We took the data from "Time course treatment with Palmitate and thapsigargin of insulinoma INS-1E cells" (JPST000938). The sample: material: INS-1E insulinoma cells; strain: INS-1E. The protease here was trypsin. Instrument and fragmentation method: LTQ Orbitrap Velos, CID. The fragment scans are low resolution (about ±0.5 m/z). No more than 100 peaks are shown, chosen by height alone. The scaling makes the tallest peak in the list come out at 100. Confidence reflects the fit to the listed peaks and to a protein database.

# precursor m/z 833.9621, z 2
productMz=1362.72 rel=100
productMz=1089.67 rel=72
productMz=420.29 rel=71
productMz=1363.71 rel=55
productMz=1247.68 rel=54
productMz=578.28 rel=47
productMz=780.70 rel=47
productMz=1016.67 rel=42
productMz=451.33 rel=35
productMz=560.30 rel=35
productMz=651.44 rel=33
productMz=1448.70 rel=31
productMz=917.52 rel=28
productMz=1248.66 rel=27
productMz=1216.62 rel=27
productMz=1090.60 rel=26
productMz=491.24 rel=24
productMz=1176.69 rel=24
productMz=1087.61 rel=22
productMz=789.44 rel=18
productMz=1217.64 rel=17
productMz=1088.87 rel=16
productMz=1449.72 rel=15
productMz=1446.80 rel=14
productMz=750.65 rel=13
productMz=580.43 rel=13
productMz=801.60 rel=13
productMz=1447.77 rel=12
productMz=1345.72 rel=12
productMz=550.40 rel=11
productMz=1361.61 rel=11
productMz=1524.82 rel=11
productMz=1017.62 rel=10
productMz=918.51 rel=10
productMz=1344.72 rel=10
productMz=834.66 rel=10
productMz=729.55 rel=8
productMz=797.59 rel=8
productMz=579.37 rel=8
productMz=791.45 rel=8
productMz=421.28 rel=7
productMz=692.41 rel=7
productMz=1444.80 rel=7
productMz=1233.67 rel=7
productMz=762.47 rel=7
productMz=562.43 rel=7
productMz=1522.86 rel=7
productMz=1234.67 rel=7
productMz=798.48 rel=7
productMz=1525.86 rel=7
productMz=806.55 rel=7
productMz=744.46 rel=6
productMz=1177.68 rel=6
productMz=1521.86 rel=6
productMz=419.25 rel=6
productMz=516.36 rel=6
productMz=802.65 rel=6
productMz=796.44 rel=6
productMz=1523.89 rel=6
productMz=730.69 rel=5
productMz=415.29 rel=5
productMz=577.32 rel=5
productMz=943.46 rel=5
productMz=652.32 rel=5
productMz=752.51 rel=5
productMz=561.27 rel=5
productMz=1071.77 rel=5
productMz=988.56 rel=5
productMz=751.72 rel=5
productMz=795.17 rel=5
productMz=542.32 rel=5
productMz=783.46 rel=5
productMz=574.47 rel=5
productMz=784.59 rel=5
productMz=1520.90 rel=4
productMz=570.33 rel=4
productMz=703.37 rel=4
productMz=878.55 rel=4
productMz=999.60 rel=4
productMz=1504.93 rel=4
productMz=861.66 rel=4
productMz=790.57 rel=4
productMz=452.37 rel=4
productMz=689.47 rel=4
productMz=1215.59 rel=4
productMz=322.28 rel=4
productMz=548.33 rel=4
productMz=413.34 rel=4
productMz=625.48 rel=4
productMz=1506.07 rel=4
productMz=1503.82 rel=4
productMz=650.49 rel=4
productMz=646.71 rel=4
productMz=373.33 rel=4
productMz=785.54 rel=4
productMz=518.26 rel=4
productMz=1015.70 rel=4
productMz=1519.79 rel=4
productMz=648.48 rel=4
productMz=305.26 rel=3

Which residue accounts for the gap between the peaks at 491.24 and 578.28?
The residue mass of serine (S) is 87.03, which matches the gap of 87.04.

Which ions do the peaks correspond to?
y_1 +K(+304.21) 451.33; y_2 +E 580.43; y_3 +A 651.44; y_4 +V 750.65; y_5 +Q 878.55; y_7 +PN 1089.67; y_8 +S 1176.69; y_9 +A 1247.68; b_1 +(+304.21)-D 420.29; b_2 +A 491.24; b_3 +S 578.28; b_5 +PN 789.44; b_6 +Q 917.52; b_7 +V 1016.67; b_8 +A 1087.61; b_9 +E 1216.62; y_2-H2O 562.43; b_3-H2O 560.30; b_7-NH3 999.60; a_3 550.40; a_7 988.56; b_1 13C 421.28; y_1 13C 452.37; b_3-H2O 13C 561.27; b_3 13C 579.37; y_3 13C 652.32; y_4 13C 751.72; b_5 13C 790.57; b_6 13C 918.51; b_7 13C 1017.62; y_7 13C 1090.60; y_8 13C 1177.68; b_9 13C 1217.64; y_9 13C 1248.66

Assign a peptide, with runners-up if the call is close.
* (+304.21)-DASPNQVAEK(+304.21) - very high, 99%

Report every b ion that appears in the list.
b1, b2, b3, b5, b6, b7, b8 and b9.

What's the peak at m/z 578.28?
The peak at m/z 578.28 is assigned to b_3, which represents the first 3 residues (DAS), charge 1+.